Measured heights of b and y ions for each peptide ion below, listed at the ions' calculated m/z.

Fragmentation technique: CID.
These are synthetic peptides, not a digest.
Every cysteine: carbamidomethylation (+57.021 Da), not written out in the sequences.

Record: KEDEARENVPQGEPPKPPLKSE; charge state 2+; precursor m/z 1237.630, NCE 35
573.251	30	b(5)
653.854	10	y(12)^2
670.377	709	y(6)
729.353	30	b(6)
798.472	60	y(7)
858.395	40	b(7)
895.525	40	y(8)
902.945	20	b(16)^2
951.508	30	y(17)^2
972.438	80	b(8)
987.026	170	y(18)^2
992.578	999	y(9)
1051.547	210	y(19)^2
1056.540	80	b(19)^2
1071.506	340	b(9)
1109.061	230	y(20)^2
1120.587	210	b(20)^2
1121.620	40	y(10)
1164.103	90	b(21)^2
1168.559	10	b(10)
1173.582	150	y(21)^2
1178.642	70	y(11)
1296.618	70	b(11)
1353.639	70	b(12)
1403.753	390	y(13)
1482.682	989	b(13)
1502.821	30	y(14)
1579.735	30	b(14)
1616.864	40	y(15)
1676.787	20	b(15)
1745.907	20	y(16)
1804.882	500	b(16)
1901.935	10	b(17)

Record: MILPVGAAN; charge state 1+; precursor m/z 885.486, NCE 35
455.269	30	b(4)
528.278	999	y(6)
554.337	130	b(5)
611.359	70	b(6)
641.362	360	y(7)
682.396	340	b(7)
753.433	739	b(8)
754.446	60	y(8)

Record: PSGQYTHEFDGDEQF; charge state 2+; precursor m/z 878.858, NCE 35
294.145	30	y(2)
370.172	30	b(4)
423.187	30	y(3)
533.235	20	b(5)
581.744	30	b(10)^2
595.236	30	y(5)
610.254	20	b(11)^2
634.283	40	b(6)
667.768	280	b(12)^2
694.276	20	y(11)^2
710.263	60	y(6)
732.289	110	b(13)^2
771.342	160	b(7)
786.815	30	y(13)^2
796.318	999	b(14)^2
830.332	60	y(14)^2
857.331	140	y(7)
900.385	170	b(8)
986.374	60	y(8)
1047.453	220	b(9)
1123.433	120	y(9)
1162.480	320	b(10)
1219.501	50	b(11)
1224.480	70	y(10)
1334.528	180	b(12)
1387.544	40	y(11)
1463.571	200	b(13)
1572.624	20	y(13)

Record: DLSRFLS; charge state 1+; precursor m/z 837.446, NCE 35
472.251	120	b(4)
522.303	20	y(4)
609.336	50	y(5)
619.320	100	b(5)
722.420	999	y(6)
732.404	290	b(6)

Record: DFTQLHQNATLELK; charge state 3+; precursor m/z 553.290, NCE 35
260.197	50	y(2)
263.103	100	b(2)
364.150	20	b(3)
458.759	20	y(8)^2
492.209	20	b(4)
502.324	20	y(4)
527.288	120	y(9)^2
528.249	70	b(9)^2
578.773	10	b(10)^2
583.830	190	y(10)^2
603.371	60	y(5)
605.293	20	b(5)
647.859	110	y(11)^2
674.408	20	y(6)
698.383	999	y(12)^2
699.836	200	b(12)^2

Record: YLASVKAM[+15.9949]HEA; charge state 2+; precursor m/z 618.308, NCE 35
277.155	180	b(2)
331.697	20	b(6)^2
348.192	60	b(3)
356.156	60	y(3)
435.224	80	b(4)
444.716	110	y(8)^2
480.234	340	y(9)^2
503.192	30	y(4)
509.263	170	b(9)^2
534.292	50	b(5)
536.776	70	y(10)^2
574.229	999	y(5)
662.387	10	b(6)
702.324	160	y(6)
733.424	20	b(7)
801.392	70	y(7)
880.460	60	b(8)
888.424	160	y(8)
959.461	270	y(9)
1017.519	80	b(9)

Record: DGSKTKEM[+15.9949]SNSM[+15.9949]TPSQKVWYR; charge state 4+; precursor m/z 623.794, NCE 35
338.182	91	y(2)
376.216	91	y(5)^2
440.245	45	y(6)^2
489.230	91	b(5)
490.721	45	b(9)^2
524.262	636	y(3)
532.288	409	y(8)^2
538.564	91	b(15)^3
547.743	91	b(10)^2
581.250	227	b(16)^3
582.812	227	y(9)^2
591.259	999	b(11)^2
656.329	91	y(10)^2
656.972	227	b(18)^3
664.776	91	b(12)^2
668.649	182	y(16)^3
699.845	363	y(11)^2
702.331	636	y(17)^3
715.300	91	b(13)^2
745.030	318	y(18)^3
751.425	318	y(5)
756.867	182	y(12)^2
763.827	45	b(14)^2
773.352	91	b(20)^3
774.040	182	y(19)^3
800.383	272	y(13)^2
871.372	91	b(16)^2
873.901	91	y(14)^2
879.484	136	y(6)
935.419	45	b(17)^2
938.422	45	y(15)^2
966.516	45	y(7)
1063.568	136	y(8)

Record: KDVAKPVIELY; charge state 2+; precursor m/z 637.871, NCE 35
182.081	20	y(1)
244.129	50	b(2)
295.165	110	y(2)
343.198	60	b(3)
414.235	130	b(4)
424.208	30	y(3)
426.271	50	b(8)^2
490.792	140	b(9)^2
537.292	20	y(4)
542.330	290	b(5)
547.334	999	b(10)^2
733.413	260	y(6)
738.451	90	b(7)
851.535	210	b(8)
861.508	50	y(7)
932.545	50	y(8)
980.578	260	b(9)
1031.614	80	y(9)
1093.662	30	b(10)
1146.641	220	y(10)

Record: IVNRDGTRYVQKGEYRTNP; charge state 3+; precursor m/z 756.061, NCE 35
456.754	77	b(8)^2
483.304	77	b(4)
538.286	77	b(9)^2
587.820	38	b(10)^2
596.309	77	y(10)^2
598.331	691	b(5)
650.326	615	y(5)
651.849	115	b(11)^2
655.352	77	b(6)
677.841	38	y(11)^2
715.897	231	b(12)^2
744.408	500	b(13)^2
806.416	38	y(13)^2
808.929	883	b(14)^2
834.926	999	y(14)^2
836.390	346	y(7)
892.440	192	y(15)^2
964.485	115	y(8)
1019.035	231	b(17)^2
1027.512	38	y(17)^2
1075.564	115	b(9)
1092.543	77	y(9)
1191.612	38	y(10)
1354.675	38	y(11)

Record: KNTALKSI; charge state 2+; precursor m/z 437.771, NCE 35
132.102	67	y(1)
219.134	511	y(2)
243.145	89	b(2)
328.708	111	b(6)^2
344.193	67	b(3)
347.229	222	y(3)
372.224	599	b(7)^2
373.724	111	y(7)^2
415.230	178	b(4)
460.313	89	y(4)
528.314	333	b(5)
531.350	111	y(5)
632.398	222	y(6)
656.409	999	b(6)
743.441	89	b(7)
746.441	688	y(7)

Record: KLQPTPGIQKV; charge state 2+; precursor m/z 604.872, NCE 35
242.186	130	b(2)
246.181	170	y(2)
321.203	20	y(6)^2
370.245	280	b(3)
371.727	50	y(7)^2
374.240	70	y(3)
418.255	10	b(8)^2
420.253	20	y(8)^2
467.298	20	b(4)
482.285	20	b(9)^2
484.282	20	y(9)^2
487.324	20	y(4)
540.824	40	y(10)^2
544.345	30	y(5)
546.332	80	b(10)^2
568.345	240	b(5)
641.398	460	y(6)
722.420	230	b(7)
742.446	40	y(7)
835.504	410	b(8)
839.499	999	y(8)
963.562	669	b(9)
967.557	80	y(9)
1080.641	220	y(10)
1091.657	20	b(10)

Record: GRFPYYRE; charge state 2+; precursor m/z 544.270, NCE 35
214.130	240	b(2)
229.629	10	b(4)^2
304.162	50	y(2)
311.161	10	b(5)^2
315.648	50	y(4)^2
361.198	130	b(3)
364.174	210	y(5)^2
392.692	50	b(6)^2
437.708	170	y(6)^2
458.251	80	b(4)
467.225	110	y(3)
470.743	729	b(7)^2
515.759	280	y(7)^2
621.314	350	b(5)
630.288	110	y(4)
727.341	999	y(5)
784.378	360	b(6)
874.409	599	y(6)
940.479	80	b(7)

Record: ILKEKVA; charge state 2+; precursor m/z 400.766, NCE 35
189.123	60	y(2)
227.175	250	b(2)
287.682	210	y(5)^2
317.218	40	y(3)
344.224	200	y(6)^2
355.270	30	b(3)
356.242	420	b(6)^2
446.261	150	y(4)
484.313	40	b(4)
574.356	999	y(5)
612.408	110	b(5)
687.440	170	y(6)
711.476	30	b(6)

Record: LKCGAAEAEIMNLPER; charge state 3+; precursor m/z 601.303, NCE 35
175.119	50	y(1)
201.612	60	b(3)^2
230.123	10	b(4)^2
242.186	60	b(2)
257.653	60	y(4)^2
301.160	20	b(6)^2
304.162	40	y(2)
314.674	100	y(5)^2
365.681	20	b(7)^2
380.195	130	y(6)^2
401.214	999	y(3)
402.217	130	b(3)
436.737	170	y(7)^2
459.238	50	b(4)
465.721	170	b(9)^2
501.258	60	y(8)^2
514.298	340	y(4)
522.263	430	b(10)^2
530.276	110	b(5)
536.776	80	y(9)^2
587.783	300	b(11)^2
601.313	10	b(6)
628.341	679	y(5)
636.816	160	y(11)^2
644.805	270	b(12)^2
672.335	30	y(12)^2
700.846	30	y(13)^2
701.347	599	b(13)^2
730.355	240	b(7)
749.873	60	b(14)^2
759.382	629	y(6)
780.861	60	y(14)^2
801.392	110	b(8)
814.395	120	b(15)^2
844.908	60	y(15)^2
872.466	130	y(7)
930.435	210	b(9)
1001.508	40	y(8)
1043.519	100	b(10)
1072.546	30	y(9)
1174.559	20	b(11)